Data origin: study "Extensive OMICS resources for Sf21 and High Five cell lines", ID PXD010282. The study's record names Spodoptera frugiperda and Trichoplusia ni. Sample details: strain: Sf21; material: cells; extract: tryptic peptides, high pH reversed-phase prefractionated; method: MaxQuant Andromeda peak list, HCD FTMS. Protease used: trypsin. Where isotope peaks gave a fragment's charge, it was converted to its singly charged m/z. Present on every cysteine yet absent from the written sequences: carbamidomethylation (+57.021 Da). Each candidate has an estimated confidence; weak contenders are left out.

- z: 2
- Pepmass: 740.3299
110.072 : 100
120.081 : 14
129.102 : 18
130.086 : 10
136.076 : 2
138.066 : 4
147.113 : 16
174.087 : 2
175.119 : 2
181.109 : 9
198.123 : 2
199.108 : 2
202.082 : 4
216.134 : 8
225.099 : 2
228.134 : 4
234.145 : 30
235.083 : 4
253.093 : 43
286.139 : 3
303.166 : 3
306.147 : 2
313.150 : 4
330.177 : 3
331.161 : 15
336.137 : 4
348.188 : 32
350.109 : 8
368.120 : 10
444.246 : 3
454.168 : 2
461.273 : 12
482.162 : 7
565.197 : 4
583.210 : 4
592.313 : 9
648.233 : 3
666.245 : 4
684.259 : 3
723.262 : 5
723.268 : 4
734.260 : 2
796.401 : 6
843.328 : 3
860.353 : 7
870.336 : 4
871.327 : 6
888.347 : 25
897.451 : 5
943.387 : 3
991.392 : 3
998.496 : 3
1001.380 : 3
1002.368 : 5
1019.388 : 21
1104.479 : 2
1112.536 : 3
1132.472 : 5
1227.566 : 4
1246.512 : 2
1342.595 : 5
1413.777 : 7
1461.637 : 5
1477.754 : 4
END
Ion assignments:
mz,ion
147.113,y1 +K
234.145,y2 +S
348.188,y3 +N
461.273,y4 +I
592.313,y5 +M
796.401,y7 +GF
897.451,y8 +T
998.496,y9 +T
1112.536,y10 +N
1227.566,y11 +D
1342.595,y12 +D
253.093,b2 +HD
368.120,b3 +D
482.162,b4 +N
583.210,b5 +T
684.259,b6 +T
888.347,b8 +GF
1019.388,b9 +M
1132.472,b10 +I
1246.512,b11 +N
129.102,y1-H2O
130.086,y1-NH3
216.134,y2-H2O
330.177,y3-H2O
331.161,y3-NH3
444.246,y4-NH3
235.083,b2-H2O
350.109,b3-H2O
565.197,b5-H2O
666.245,b6-H2O
723.268,b7-H2O
870.336,b8-H2O
871.327,b8-NH3
1001.380,b9-H2O
1002.368,b9-NH3
225.099,a2
454.168,a4
860.353,a8
991.392,a9
1104.479,a10
174.087,int NS-CO
202.082,int NS
228.134,int IN
306.147,int TGF
336.137,int GFM
110.072,immonium H
120.081,immonium F
Peptide: HDDNTTGFMINSK
Assignment confidence: 99%
Other candidates: -
Modified residues: none | Calculated monoisotopic mass: 1478.6460 Da | Mass error: -0.5 ppm | Matched intensity: 89% | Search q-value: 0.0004 | Order not shown by the fragments: G7-F8